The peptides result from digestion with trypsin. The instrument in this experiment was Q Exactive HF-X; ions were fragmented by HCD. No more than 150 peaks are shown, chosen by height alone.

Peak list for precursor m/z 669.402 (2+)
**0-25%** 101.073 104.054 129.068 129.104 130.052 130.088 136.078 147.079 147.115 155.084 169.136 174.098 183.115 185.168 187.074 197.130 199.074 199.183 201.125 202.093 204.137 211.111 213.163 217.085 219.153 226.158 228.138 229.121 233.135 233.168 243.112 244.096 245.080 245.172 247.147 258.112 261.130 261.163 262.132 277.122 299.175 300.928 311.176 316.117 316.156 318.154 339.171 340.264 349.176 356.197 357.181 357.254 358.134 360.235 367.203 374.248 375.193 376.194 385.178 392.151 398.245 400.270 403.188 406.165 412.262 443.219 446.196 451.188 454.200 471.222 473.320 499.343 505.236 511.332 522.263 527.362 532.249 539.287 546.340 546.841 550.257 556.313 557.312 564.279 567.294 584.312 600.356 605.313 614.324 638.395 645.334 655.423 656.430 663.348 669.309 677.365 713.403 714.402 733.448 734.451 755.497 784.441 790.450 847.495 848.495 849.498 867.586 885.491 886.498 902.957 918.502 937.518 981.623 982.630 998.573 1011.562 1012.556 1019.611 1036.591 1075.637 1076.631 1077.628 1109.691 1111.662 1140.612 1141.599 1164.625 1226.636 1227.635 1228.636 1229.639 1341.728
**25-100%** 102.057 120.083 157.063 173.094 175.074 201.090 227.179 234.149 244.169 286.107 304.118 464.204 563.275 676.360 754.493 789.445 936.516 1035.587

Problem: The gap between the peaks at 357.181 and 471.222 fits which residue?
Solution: The gap amounts to 114.041; the matching residue is asparagine (N) at residue mass 114.043.

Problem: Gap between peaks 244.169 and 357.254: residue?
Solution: Between the peaks lies a gap of 113.085, matching leucine or isoleucine (L/I), for which the residue mass is 113.084.

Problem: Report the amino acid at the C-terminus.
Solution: Lysine, K.

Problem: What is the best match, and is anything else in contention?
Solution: LDQNIVQGILPK - almost certain, 99%

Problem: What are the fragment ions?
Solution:
- 147.115: y1
- 244.169: y2
- 357.254: y3
- 527.362: y5
- 655.423: y6
- 754.493: y7
- 867.586: y8
- 981.623: y9
- 1109.691: y10
- 229.121: b2
- 357.181: b3
- 471.222: b4
- 584.312: b5
- 129.104: y1-H2O
- 130.088: y1-NH3
- 226.158: y2-H2O
- 638.395: y6-NH3
- 211.111: b2-H2O
- 339.171: b3-H2O
- 454.200: b4-NH3
- 1076.631: b10-H2O
- 201.125: a2
- 556.313: a5
- 101.073: immonium Q
- 245.172: y2 13C
- 656.430: y6 13C
- 755.497: y7 13C
- 982.630: y9 13C
- 1077.628: b10-H2O 13C
Likely interfering peptide: SSEVFLLVDDSK, charge 2, m/z 669.85; its peaks: b2 175.074, y2 234.149, b3 304.118, y3 349.176, b4 403.188, y4 464.204, b5 550.257, y5 563.275, b6 663.348, y6 676.360, y7 789.445, y8 936.516, y9 1035.587, y10 1164.625